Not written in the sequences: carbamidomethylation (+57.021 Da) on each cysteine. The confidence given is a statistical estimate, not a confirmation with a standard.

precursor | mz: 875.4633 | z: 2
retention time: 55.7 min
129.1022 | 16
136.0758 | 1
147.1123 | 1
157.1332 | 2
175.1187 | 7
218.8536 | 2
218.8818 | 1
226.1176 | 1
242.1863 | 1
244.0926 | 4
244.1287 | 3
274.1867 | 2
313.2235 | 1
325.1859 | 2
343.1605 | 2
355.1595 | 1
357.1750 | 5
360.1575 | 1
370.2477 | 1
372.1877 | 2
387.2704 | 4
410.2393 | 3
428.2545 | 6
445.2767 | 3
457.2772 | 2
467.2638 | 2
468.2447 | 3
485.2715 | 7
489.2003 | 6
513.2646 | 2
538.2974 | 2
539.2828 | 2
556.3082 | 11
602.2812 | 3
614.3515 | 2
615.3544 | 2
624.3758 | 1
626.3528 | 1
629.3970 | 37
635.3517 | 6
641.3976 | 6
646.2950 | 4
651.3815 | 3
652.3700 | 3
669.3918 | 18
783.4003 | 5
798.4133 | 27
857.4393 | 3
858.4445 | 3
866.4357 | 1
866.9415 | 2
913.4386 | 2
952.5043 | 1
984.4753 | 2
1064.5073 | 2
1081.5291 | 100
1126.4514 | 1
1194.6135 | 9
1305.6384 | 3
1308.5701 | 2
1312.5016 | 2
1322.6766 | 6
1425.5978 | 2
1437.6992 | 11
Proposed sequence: ALKDQIPADYPYTVR
Confidence in the match: almost certain, 99%
Monoisotopic mass: 1748.9097 Da; Precursor mass error: +1.3 ppm; Matched intensity: 70%; Backbone bonds with an ion: 12 of 14; Precursor neutral mass: 1748.912 Da; Order not shown by the fragments: A1-L2, Y12-T13
Peak annotations: 175.1187 y1; 274.1867 y2; 538.2974 y4; 635.3517 y5; 798.4133 y6; 913.4386 y7; 984.4753 y8; 1081.5291 y9; 1194.6135 y10; 1322.6766 y11; 1437.6992 y12; 783.4003 y13²⁺; 313.2235 b3; 428.2545 b4; 556.3082 b5; 669.3918 b6; 952.5043 b9; 1064.5073 y9-NH3; 1305.6384 y11-NH3; 410.2393 b4-H2O; 539.2828 b5-NH3; 651.3815 b6-H2O; 652.3700 b6-NH3; 468.2447 b9-NH3²⁺; 157.1332 a2; 641.3976 a6; 866.9415 precursor-NH3²⁺; 242.1863 internal-LK; 244.0926 internal-DQ; 244.1287 internal-KD; 357.1750 internal-DQI; 372.1877 internal-KDQ; 485.2715 internal-LKDQ; 136.0758 immonium Y

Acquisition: Taxonomy: Segatella baroniae B14. Sample details: strain: B14; material: cells; medium: M2-B. Protease for the digest: trypsin. Data were collected with HCD fragmentation on Q Exactive HF.